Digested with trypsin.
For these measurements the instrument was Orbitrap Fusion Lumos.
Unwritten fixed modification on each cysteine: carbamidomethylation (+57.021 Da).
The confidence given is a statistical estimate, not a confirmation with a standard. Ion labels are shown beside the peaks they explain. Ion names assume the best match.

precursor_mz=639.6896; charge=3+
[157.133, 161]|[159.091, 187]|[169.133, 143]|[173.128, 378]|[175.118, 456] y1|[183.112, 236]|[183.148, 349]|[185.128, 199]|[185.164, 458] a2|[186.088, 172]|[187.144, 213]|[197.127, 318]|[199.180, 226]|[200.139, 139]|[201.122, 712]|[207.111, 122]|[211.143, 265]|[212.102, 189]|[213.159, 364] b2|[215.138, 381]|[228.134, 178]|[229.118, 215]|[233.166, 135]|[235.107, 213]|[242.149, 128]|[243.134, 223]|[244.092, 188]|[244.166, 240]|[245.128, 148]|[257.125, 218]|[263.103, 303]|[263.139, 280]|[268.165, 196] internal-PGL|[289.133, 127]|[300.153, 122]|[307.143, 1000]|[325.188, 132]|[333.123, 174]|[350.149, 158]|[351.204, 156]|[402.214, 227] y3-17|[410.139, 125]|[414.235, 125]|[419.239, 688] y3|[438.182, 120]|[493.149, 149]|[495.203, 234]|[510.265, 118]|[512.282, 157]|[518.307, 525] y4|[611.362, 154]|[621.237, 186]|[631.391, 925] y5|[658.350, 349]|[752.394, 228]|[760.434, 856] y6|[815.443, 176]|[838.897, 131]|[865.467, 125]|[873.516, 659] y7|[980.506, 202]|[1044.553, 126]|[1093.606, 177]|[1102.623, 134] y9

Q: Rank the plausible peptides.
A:
  VLTM[+15.9949]SPGLTQLEIVPFR (confidence 98%)

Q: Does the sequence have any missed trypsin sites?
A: Zero missed sites.

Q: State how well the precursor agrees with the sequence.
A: Theoretical m/z = 639.6887, thus error = +1.5 ppm.